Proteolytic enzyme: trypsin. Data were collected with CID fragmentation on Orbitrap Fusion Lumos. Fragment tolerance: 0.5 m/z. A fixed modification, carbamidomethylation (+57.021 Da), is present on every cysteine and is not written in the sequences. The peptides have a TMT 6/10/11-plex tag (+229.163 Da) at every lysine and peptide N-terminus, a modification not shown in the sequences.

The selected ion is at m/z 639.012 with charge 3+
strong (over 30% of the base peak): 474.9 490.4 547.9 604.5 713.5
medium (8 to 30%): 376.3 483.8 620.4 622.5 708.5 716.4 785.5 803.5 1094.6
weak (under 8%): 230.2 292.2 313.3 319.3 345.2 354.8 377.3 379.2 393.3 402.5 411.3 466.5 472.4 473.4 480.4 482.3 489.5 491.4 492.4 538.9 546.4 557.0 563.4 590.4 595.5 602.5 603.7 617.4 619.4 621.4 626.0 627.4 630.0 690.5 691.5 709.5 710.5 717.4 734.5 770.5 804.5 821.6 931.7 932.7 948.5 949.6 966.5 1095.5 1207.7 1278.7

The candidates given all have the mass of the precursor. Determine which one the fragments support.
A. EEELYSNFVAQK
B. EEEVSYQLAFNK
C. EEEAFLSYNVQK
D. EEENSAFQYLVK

Choice B, EEEVSYQLAFNK.

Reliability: almost certain
Fragment matches: 604.5 [b8^2+]; 490.4 [y2]; 547.9 [b7^2+]; 713.5 [b10^2+]; 474.9 [b6-18^2+]; 708.5 [y4]; 376.3 [y1]; 716.4 [b4]; 1094.6 [b7]; 620.4 [y3-17]; 483.8 [b6^2+]; 803.5 [b5]; 785.5 [b5-18]; 966.5 [b6]; 619.4 [y3-18]; 473.4 [y2-17]; 691.5 [y4-17]; 821.6 [y5]; 595.5 [b8-18^2+]; 538.9 [b7-18^2+]; 411.3 [y5^2+]; 948.5 [b6-18]; 491.4 [y2 iso1]; 617.4 [b3]; 1207.7 [b8]; 1095.5 [b7 iso1]; 709.5 [y4 iso1]; 932.7 [y6-17]; 1278.7 [b9]; 717.4 [b4 iso1]; 621.4 [y3-17 iso1]; 377.3 [y1 iso1]